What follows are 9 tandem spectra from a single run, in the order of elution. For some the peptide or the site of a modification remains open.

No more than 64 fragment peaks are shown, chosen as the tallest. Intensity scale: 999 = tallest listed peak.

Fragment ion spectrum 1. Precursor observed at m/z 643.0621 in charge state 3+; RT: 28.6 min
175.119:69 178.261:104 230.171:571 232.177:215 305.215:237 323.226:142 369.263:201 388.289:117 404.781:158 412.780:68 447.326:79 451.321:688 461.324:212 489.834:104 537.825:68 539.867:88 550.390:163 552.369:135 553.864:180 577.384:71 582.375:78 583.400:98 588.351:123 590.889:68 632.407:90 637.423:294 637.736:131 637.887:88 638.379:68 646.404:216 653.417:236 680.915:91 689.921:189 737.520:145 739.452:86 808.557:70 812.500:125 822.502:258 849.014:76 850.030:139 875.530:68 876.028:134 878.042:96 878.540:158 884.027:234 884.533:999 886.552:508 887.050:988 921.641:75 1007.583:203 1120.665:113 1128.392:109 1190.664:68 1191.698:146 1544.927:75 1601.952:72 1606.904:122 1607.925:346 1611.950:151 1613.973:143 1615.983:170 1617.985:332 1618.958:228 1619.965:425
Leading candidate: (+304.21)-K(+304.21)SYSTVTTK(+304.21), 0.90
Mods: a TMTpro tag on the N-terminus, a TMTpro tag on K1 and a TMTpro tag on K9 | Intensity explained: 17% | Protein's organism: Mus musculus
Peaks accounted for:
175.119 69 ?
178.261 104 ?
230.171 571 ?
232.177 215 ?
305.215 237 cleaved tag
323.226 142 ?
369.263 201 b1^2+
388.289 117 ?
404.781 158 ?
412.780 68 b2^2+
447.326 79 ?
451.321 688 y1
461.324 212 ?
489.834 104 ?
537.825 68 b4^2+
539.867 88 ?
550.390 163 ?
552.369 135 y2
553.864 180 ?
577.384 71 ?
582.375 78 ?
583.400 98 ?
588.351 123 b5^2+
590.889 68 ?
632.407 90 ?
637.423 294 ?
637.736 131 ?
637.887 88 b6^2+
638.379 68 ?
646.404 216 ?
653.417 236 y3
680.915 91 ?
689.921 189 ?
737.520 145 b1
739.452 86 ?
808.557 70 ?
812.500 125 ?
822.502 258 ?
849.014 76 ?
850.030 139 ?
875.530 68 ?
876.028 134 ?
878.042 96 ?
878.540 158 ?
884.027 234 ?
884.533 999 ?
886.552 508 ?
887.050 988 ?
921.641 75 ?
1007.583 203 ?
1120.665 113 ?
1128.392 109 ?
1190.664 68 y8
1191.698 146 ?
1544.927 75 ?
1601.952 72 ?
1606.904 122 ?
1607.925 346 ?
1611.950 151 ?
1613.973 143 ?
1615.983 170 ?
1617.985 332 ?
1618.958 228 ?
1619.965 425 ?

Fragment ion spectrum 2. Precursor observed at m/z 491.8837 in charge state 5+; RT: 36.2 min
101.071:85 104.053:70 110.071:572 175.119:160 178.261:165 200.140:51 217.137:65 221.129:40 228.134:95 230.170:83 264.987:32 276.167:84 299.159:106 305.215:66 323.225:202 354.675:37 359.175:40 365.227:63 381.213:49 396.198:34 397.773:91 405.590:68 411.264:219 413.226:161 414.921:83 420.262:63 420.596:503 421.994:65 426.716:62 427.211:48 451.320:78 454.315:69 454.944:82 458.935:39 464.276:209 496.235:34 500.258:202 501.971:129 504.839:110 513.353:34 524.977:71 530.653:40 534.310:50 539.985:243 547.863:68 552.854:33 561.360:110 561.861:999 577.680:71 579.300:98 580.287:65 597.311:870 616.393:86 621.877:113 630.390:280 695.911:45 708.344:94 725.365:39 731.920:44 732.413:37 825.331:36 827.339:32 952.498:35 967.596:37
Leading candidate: (+304.21)-GK(+304.21)LTNHMINLQPSHTR, 0.99
Mods: a TMTpro tag on the N-terminus and a TMTpro tag on K2 | Intensity explained: 73%
Peaks accounted for:
101.071 85 imm Q
104.053 70 imm M
110.071 572 imm H
175.119 160 y1
178.261 165 ?
200.140 51 internal IN-CO
217.137 65 ?
221.129 40 ?
228.134 95 internal IN
230.170 83 ?
264.987 32 ?
276.167 84 y2
299.159 106 y5^2+
305.215 66 cleaved tag
323.225 202 ?
354.675 37 y6-NH3^2+
359.175 40 internal MIN
365.227 63 ?
381.213 49 ?
396.198 34 y3-NH3
397.773 91 b2^2+
405.590 68 ?
411.264 219 ?
413.226 161 y3
414.921 83 ?
420.262 63 ?
420.596 503 b6^3+
421.994 65 ?
426.716 62 ?
427.211 48 ?
451.320 78 ?
454.315 69 b3^2+
454.944 82 ?
458.935 39 ?
464.276 209 b7^3+
496.235 34 internal NHMI
500.258 202 y4
501.971 129 b8^3+
504.839 110 b4^2+
513.353 34 ?
524.977 71 ?
530.653 40 ?
534.310 50 ?
539.985 243 b9^3+
547.863 68 ?
552.854 33 b5-H2O^2+
561.360 110 ?
561.861 999 b5^2+
577.680 71 b10^3+
579.300 98 y5-H2O
580.287 65 y5-NH3
597.311 870 y5
616.393 86 ?
621.877 113 b6-NH3^2+
630.390 280 b6^2+
695.911 45 b7^2+
708.344 94 y6-NH3
725.365 39 y6
731.920 44 ?
732.413 37 ?
825.331 36 ?
827.339 32 ?
952.498 35 y8
967.596 37 ?

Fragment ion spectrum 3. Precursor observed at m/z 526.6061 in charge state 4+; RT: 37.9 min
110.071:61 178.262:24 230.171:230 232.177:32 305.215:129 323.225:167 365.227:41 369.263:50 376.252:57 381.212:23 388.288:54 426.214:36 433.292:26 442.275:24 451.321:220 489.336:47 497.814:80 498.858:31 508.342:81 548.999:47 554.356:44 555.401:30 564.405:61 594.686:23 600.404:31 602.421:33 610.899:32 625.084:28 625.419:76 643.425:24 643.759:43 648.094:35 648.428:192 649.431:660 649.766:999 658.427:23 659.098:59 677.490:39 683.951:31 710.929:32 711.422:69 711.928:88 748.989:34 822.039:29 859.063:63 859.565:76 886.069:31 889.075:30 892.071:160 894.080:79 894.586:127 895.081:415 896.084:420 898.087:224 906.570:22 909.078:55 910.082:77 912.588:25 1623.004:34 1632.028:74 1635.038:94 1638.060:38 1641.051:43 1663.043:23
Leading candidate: (+304.21)-K(+304.21)QEILK(+304.21)K(+304.21), 0.80 / (+304.21)-K(+304.21)QEIIK(+304.21)K(+304.21), 0.05 / other, 0.15
Mass alone cannot separate the I and L versions.
Peaks accounted for for the first candidate:
110.071 61 ?
178.262 24 ?
230.171 230 ?
232.177 32 ?
305.215 129 cleaved tag
323.225 167 ?
365.227 41 ?
369.263 50 b1^2+
376.252 57 ?
381.212 23 ?
388.288 54 ?
426.214 36 ?
433.292 26 b2^2+
442.275 24 ?
451.321 220 y1
489.336 47 ?
497.814 80 b3^2+
498.858 31 y3^2+
508.342 81 ?
548.999 47 ?
554.356 44 b4^2+
555.401 30 y4^2+
564.405 61 ?
594.686 23 ?
600.404 31 ?
602.421 33 ?
610.899 32 b5^2+
625.084 28 ?
625.419 76 ?
643.425 24 ?
643.759 43 ?
648.094 35 ?
648.428 192 ?
649.431 660 ?
649.766 999 ?
658.427 23 ?
659.098 59 ?
677.490 39 ?
683.951 31 y6^2+
710.929 32 ?
711.422 69 ?
711.928 88 ?
748.989 34 ?
822.039 29 ?
859.063 63 ?
859.565 76 ?
886.069 31 ?
889.075 30 ?
892.071 160 ?
894.080 79 ?
894.586 127 ?
895.081 415 ?
896.084 420 ?
898.087 224 ?
906.570 22 ?
909.078 55 ?
910.082 77 ?
912.588 25 ?
1623.004 34 ?
1632.028 74 ?
1635.038 94 ?
1638.060 38 ?
1641.051 43 ?
1663.043 23 ?

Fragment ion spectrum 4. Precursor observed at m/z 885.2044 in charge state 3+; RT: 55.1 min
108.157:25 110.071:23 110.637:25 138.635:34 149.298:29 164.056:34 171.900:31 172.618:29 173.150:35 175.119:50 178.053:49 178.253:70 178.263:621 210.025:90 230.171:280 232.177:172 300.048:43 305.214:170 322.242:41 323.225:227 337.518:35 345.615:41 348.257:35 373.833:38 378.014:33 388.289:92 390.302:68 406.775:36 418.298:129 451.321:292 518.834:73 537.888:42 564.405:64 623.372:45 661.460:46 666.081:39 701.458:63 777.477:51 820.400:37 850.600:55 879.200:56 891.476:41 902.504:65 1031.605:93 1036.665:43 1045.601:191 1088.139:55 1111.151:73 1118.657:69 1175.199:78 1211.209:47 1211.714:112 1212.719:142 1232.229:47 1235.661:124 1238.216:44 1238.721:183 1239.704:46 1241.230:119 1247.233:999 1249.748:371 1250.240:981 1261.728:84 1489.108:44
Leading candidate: (+304.21)-LK(+304.21)GELLRPSPTC(+57.02)EIK(+304.21), 0.90
Mods: a TMTpro tag on the N-terminus, a TMTpro tag on K2, carbamidomethylation on C12 and a TMTpro tag on K15 | Intensity explained: 19% | Protein's organism: Mus musculus
Peaks accounted for:
108.157 25 ?
110.071 23 ?
110.637 25 ?
138.635 34 ?
149.298 29 ?
164.056 34 ?
171.900 31 ?
172.618 29 ?
173.150 35 ?
175.119 50 ?
178.053 49 ?
178.253 70 ?
178.263 621 ?
210.025 90 ?
230.171 280 ?
232.177 172 ?
300.048 43 ?
305.214 170 cleaved tag
322.242 41 ?
323.225 227 ?
337.518 35 ?
345.615 41 ?
348.257 35 ?
373.833 38 ?
378.014 33 ?
388.289 92 ?
390.302 68 a1
406.775 36 ?
418.298 129 b1
451.321 292 y1
518.834 73 b4^2+
537.888 42 ?
564.405 64 y2
623.372 45 ?
661.460 46 ?
666.081 39 ?
701.458 63 b7-NH3^2+
777.477 51 ?
820.400 37 ?
850.600 55 b2
879.200 56 p-H2O^3+
891.476 41 ?
902.504 65 y13^2+
1031.605 93 ?
1036.665 43 b4
1045.601 191 b13^2+
1088.139 55 ?
1111.151 73 ?
1118.657 69 y14^2+
1175.199 78 ?
1211.209 47 ?
1211.714 112 ?
1212.719 142 ?
1232.229 47 ?
1235.661 124 y8
1238.216 44 ?
1238.721 183 ?
1239.704 46 ?
1241.230 119 ?
1247.233 999 ?
1249.748 371 ?
1250.240 981 ?
1261.728 84 ?
1489.108 44 ?

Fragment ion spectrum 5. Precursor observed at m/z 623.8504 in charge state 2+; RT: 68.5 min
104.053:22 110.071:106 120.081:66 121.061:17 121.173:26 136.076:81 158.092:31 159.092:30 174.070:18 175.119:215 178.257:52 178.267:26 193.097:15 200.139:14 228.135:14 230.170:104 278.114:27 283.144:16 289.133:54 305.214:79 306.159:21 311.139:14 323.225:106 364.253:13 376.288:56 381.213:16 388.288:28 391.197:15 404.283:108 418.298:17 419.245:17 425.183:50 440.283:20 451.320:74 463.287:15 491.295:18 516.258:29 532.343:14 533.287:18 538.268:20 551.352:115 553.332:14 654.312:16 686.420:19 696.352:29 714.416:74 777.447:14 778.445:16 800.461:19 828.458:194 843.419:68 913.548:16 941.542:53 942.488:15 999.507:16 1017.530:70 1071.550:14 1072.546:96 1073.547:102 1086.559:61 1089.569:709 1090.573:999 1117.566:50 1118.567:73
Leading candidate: (+304.21)-VFYNIMR, 0.99
Mods: a TMTpro tag on the N-terminus | Intensity explained: 32% | Protein's organism: Mus musculus
Peaks accounted for:
104.053 22 imm M
110.071 106 ?
120.081 66 imm F
121.061 17 ?
121.173 26 ?
136.076 81 imm Y
158.092 31 y1-NH3
159.092 30 ?
174.070 18 ?
175.119 215 y1
178.257 52 ?
178.267 26 ?
193.097 15 ?
200.139 14 ?
228.135 14 ?
230.170 104 ?
278.114 27 ?
283.144 16 ?
289.133 54 y2-NH3
305.214 79 cleaved tag
306.159 21 y2
311.139 14 ?
323.225 106 ?
364.253 13 ?
376.288 56 a1
381.213 16 ?
388.288 28 ?
391.197 15 internal YNI
404.283 108 b1
418.298 17 ?
419.245 17 y3
425.183 50 internal FYN
440.283 20 ?
451.320 74 ?
463.287 15 ?
491.295 18 ?
516.258 29 y4-NH3
532.343 14 ?
533.287 18 y4
538.268 20 internal FYNI
551.352 115 b2
553.332 14 ?
654.312 16 ?
686.420 19 a3
696.352 29 y5
714.416 74 b3
777.447 14 ?
778.445 16 ?
800.461 19 a4
828.458 194 b4
843.419 68 y6
913.548 16 a5
941.542 53 b5
942.488 15 ?
999.507 16 ?
1017.530 70 ?
1071.550 14 ?
1072.546 96 ?
1073.547 102 ?
1086.559 61 ?
1089.569 709 ?
1090.573 999 ?
1117.566 50 ?
1118.567 73 ?

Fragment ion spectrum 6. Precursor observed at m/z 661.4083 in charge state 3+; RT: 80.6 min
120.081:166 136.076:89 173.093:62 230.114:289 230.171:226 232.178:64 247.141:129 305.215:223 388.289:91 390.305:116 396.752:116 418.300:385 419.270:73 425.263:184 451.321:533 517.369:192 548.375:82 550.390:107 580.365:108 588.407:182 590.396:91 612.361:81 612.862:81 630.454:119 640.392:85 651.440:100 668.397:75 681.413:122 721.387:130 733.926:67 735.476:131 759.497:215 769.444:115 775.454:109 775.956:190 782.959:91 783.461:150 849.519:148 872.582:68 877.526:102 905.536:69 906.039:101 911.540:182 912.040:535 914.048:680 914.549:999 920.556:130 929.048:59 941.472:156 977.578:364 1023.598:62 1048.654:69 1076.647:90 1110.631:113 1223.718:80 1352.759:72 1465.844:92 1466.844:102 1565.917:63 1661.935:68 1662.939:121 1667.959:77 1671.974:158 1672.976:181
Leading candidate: (+304.21)-LVLELSGEMVRK(+304.21), 0.90
Mods: a TMTpro tag on the N-terminus and a TMTpro tag on K12 | Intensity explained: 28% | Protein's organism: Mus musculus
Peaks accounted for:
120.081 166 ?
136.076 89 ?
173.093 62 ?
230.114 289 ?
230.171 226 ?
232.178 64 ?
247.141 129 ?
305.215 223 cleaved tag
388.289 91 ?
390.305 116 a1
396.752 116 ?
418.300 385 b1
419.270 73 y4^2+
425.263 184 ?
451.321 533 y1
517.369 192 b2
548.375 82 ?
550.390 107 ?
580.365 108 ?
588.407 182 ?
590.396 91 y2-NH3
612.361 81 y8^2+
612.862 81 y8^2+ 13C
630.454 119 b3
640.392 85 ?
651.440 100 ?
668.397 75 ?
681.413 122 ?
721.387 130 ?
733.926 67 ?
735.476 131 ?
759.497 215 b4
769.444 115 ?
775.454 109 ?
775.956 190 ?
782.959 91 y11^2+
783.461 150 y11^2+ 13C
849.519 148 ?
872.582 68 b5
877.526 102 ?
905.536 69 ?
906.039 101 ?
911.540 182 ?
912.040 535 ?
914.048 680 ?
914.549 999 ?
920.556 130 ?
929.048 59 ?
941.472 156 ?
977.578 364 ?
1023.598 62 y6
1048.654 69 ?
1076.647 90 ?
1110.631 113 y7
1223.718 80 y8
1352.759 72 y9
1465.844 92 y10
1466.844 102 y10 13C
1565.917 63 ?
1661.935 68 ?
1662.939 121 ?
1667.959 77 ?
1671.974 158 ?
1672.976 181 ?

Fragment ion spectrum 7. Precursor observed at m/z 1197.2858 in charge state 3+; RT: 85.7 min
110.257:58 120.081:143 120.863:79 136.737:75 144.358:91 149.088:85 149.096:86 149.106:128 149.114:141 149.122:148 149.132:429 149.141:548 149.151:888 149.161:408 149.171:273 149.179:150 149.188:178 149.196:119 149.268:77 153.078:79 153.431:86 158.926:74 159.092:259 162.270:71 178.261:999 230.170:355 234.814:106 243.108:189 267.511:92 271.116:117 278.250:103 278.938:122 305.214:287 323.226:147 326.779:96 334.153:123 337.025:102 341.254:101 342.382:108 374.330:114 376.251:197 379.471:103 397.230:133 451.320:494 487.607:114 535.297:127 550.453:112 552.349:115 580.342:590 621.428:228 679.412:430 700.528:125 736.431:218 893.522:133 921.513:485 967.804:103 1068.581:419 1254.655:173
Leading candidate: (+304.21)-AGFVGGQFWSAYMPC(+57.02)DTQNK(+304.21)DAVK(+304.21), 0.90
Mods: a TMTpro tag on the N-terminus, carbamidomethylation on C15, a TMTpro tag on K20 and a TMTpro tag on K24 | Intensity explained: 36% | Protein's organism: Mus musculus
Peaks accounted for:
110.257 58 ?
120.081 143 imm F
120.863 79 ?
136.737 75 ?
144.358 91 ?
149.088 85 ?
149.096 86 ?
149.106 128 ?
149.114 141 ?
149.122 148 ?
149.132 429 ?
149.141 548 ?
149.151 888 ?
149.161 408 ?
149.171 273 ?
149.179 150 ?
149.188 178 ?
149.196 119 ?
149.268 77 ?
153.078 79 ?
153.431 86 ?
158.926 74 ?
159.092 259 imm W
162.270 71 ?
178.261 999 ?
230.170 355 ?
234.814 106 ?
243.108 189 internal GGQ
267.511 92 ?
271.116 117 ?
278.250 103 ?
278.938 122 ?
305.214 287 cleaved tag
323.226 147 ?
326.779 96 ?
334.153 123 ?
337.025 102 ?
341.254 101 ?
342.382 108 ?
374.330 114 ?
376.251 197 b1
379.471 103 ?
397.230 133 ?
451.320 494 y1
487.607 114 ?
535.297 127 ?
550.453 112 ?
552.349 115 a3
580.342 590 b3
621.428 228 y3
679.412 430 b4
700.528 125 ?
736.431 218 b5
893.522 133 a7
921.513 485 b7
967.804 103 ?
1068.581 419 b8
1254.655 173 b9

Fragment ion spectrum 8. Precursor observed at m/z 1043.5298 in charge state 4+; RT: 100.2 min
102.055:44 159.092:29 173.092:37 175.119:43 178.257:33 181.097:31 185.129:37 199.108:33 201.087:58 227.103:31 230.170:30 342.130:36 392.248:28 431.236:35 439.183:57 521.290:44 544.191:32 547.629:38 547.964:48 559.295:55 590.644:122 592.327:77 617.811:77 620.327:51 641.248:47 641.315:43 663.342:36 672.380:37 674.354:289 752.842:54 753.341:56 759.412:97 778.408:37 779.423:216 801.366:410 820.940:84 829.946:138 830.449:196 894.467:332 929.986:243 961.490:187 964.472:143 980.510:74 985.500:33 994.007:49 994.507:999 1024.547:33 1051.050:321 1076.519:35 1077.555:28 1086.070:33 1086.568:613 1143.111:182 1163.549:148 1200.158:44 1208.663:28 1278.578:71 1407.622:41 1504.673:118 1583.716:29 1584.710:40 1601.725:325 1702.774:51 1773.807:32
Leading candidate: (+304.21)-SEAWADNRLPLTEAELALIATPPEDSDMASLQQQR, 0.99
Mods: a TMTpro tag on the N-terminus | Intensity explained: 91% | Protein's organism: Mus musculus
Peaks accounted for:
102.055 44 imm E
159.092 29 imm W
173.092 37 internal AT
175.119 43 y1
178.257 33 ?
181.097 31 internal TP-H2O
185.129 37 internal LA
199.108 33 internal TP
201.087 58 internal EA
227.103 31 internal PE
230.170 30 ?
342.130 36 internal PED
392.248 28 b1
431.236 35 y3
439.183 57 internal PPED
521.290 44 b2
544.191 32 internal PEDSD
547.629 38 ?
547.964 48 ?
559.295 55 y4
590.644 122 ?
592.327 77 b3
617.811 77 b8^2+
620.327 51 ?
641.248 47 ?
641.315 43 internal PLTEAE
663.342 36 ?
672.380 37 y5
674.354 289 b9^2+
752.842 54 y13^2+
753.341 56 y13^2+ 13C
759.412 97 y6
778.408 37 b4
779.423 216 b11^2+
801.366 410 y14^2+
820.940 84 b12-H2O^2+
829.946 138 b12^2+
830.449 196 y7
894.467 332 b13^2+
929.986 243 b14^2+
961.490 187 y8
964.472 143 b6
980.510 74 ?
985.500 33 b15-H2O^2+
994.007 49 ?
994.507 999 b15^2+
1024.547 33 ?
1051.050 321 b16^2+
1076.519 35 y9
1077.555 28 b17-H2O^2+
1086.070 33 ?
1086.568 613 b17^2+
1143.111 182 b18^2+
1163.549 148 y10
1200.158 44 ?
1208.663 28 ?
1278.578 71 y11
1407.622 41 y12
1504.673 118 y13
1583.716 29 y14-H2O
1584.710 40 y14-NH3
1601.725 325 y14
1702.774 51 y15
1773.807 32 y16

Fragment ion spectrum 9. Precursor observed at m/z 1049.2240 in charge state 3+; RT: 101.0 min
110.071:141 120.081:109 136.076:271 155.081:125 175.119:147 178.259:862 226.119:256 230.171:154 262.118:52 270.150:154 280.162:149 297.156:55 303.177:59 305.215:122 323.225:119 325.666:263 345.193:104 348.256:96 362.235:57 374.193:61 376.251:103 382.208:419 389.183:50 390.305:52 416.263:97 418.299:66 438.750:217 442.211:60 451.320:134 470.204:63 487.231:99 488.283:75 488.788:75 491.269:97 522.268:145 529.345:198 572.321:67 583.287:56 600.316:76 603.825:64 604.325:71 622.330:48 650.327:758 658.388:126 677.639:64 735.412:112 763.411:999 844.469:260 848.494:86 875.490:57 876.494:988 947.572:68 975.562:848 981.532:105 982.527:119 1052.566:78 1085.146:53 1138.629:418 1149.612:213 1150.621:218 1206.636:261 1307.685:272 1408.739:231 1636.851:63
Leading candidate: (+304.21)-GC(+57.02)QLLVYPGAFNLTTGPAHWELLQR, 0.99
Mods: a TMTpro tag on the N-terminus and carbamidomethylation on C2 | Intensity explained: 70% | Protein's organism: Mus musculus
Peaks accounted for:
110.071 141 imm H
120.081 109 imm F
136.076 271 imm Y
155.081 125 internal PG
175.119 147 y1
178.259 862 ?
226.119 256 internal PGA
230.171 154 ?
262.118 52 internal FN
270.150 154 ?
280.162 149 ?
297.156 55 ?
303.177 59 y2
305.215 122 cleaved tag
323.225 119 ?
325.666 263 ?
345.193 104 ?
348.256 96 ?
362.235 57 b1
374.193 61 ?
376.251 103 ?
382.208 419 ?
389.183 50 internal YPGA
390.305 52 ?
416.263 97 y3
418.299 66 ?
438.750 217 ?
442.211 60 ?
451.320 134 ?
470.204 63 ?
487.231 99 internal PGAFN
488.283 75 ?
488.788 75 ?
491.269 97 y7^2+
522.268 145 b2
529.345 198 y4
572.321 67 ?
583.287 56 ?
600.316 76 internal PGAFNL
603.825 64 y10^2+
604.325 71 y10^2+ 13C
622.330 48 a3
650.327 758 b3
658.388 126 y5
677.639 64 ?
735.412 112 a4
763.411 999 b4
844.469 260 y6
848.494 86 a5
875.490 57 ?
876.494 988 b5
947.572 68 a6
975.562 848 b6
981.532 105 y7
982.527 119 y7 13C
1052.566 78 y8
1085.146 53 ?
1138.629 418 b7
1149.612 213 y9
1150.621 218 y9 13C
1206.636 261 y10
1307.685 272 y11
1408.739 231 y12
1636.851 63 ?

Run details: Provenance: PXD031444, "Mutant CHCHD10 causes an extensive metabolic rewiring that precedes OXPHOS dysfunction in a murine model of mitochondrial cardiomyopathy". Organism: Mus musculus. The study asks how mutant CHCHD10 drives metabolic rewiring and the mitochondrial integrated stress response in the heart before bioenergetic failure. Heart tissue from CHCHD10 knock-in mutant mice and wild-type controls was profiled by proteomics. Sample conditions: material: heart. The peptides result from digestion with trypsin. Fragmentation: HCD; instrument: Orbitrap Fusion Lumos.